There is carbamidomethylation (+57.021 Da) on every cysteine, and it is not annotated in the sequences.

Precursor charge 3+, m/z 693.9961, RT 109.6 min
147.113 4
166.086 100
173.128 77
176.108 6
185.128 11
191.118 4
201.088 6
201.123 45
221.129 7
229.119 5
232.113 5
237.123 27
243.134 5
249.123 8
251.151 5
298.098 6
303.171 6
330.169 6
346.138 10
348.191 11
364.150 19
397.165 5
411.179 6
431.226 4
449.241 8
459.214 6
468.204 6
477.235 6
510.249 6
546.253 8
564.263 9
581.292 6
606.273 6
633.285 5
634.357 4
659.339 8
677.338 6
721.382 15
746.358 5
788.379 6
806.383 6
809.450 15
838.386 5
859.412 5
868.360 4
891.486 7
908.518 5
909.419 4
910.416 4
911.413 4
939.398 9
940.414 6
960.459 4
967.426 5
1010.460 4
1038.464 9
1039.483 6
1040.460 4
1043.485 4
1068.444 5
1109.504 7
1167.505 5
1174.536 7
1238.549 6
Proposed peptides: {"SLFTDLEAENDVLHCVAF": "99%"}
Formula: C92H138N22O31S; Theoretical neutral mass: 2078.9619 Da; Precursor error: +2.2 ppm; Intensity explained: 69%; Backbone bonds with an ion: 11 of 17; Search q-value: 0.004; Organism: Homo sapiens; Cleavage: one end was not made by the enzyme
Peak annotations: {"166.086": "y1", "237.123": "y2", "633.285": "y5", "746.358": "y6", "960.459": "y8", "940.414": "y16^2", "201.123": "b2", "348.191": "b3", "449.241": "b4", "564.263": "b5", "677.338": "b6", "806.383": "b7", "431.226": "b4-H2O", "546.253": "b5-H2O", "659.339": "b6-H2O", "788.379": "b7-H2O", "859.412": "b8-H2O", "173.128": "a2", "201.088": "internal-EA", "221.129": "internal-FT-CO", "229.119": "internal-DL", "243.134": "internal-LE", "249.123": "internal-FT", "251.151": "internal-LH", "298.098": "internal-HC", "346.138": "internal-FTD-H2O", "364.150": "internal-FTD", "397.165": "internal-HCV", "411.179": "internal-LHC", "468.204": "internal-HCVA", "477.235": "internal-LFTD", "510.249": "internal-VLHC"}

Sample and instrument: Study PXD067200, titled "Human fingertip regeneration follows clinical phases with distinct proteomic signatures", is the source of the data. Organism(s): Homo sapiens. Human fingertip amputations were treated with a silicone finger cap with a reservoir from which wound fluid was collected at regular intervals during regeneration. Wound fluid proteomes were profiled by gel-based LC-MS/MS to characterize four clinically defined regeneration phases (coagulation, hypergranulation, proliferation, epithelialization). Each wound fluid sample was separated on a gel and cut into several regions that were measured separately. Recorded for this sample: material: wound fluid; clinical group: fingertip amputation wound; treatment: silicone finger cap. Proteolytic enzyme: trypsin. The peptides were measured on Q Exactive HF.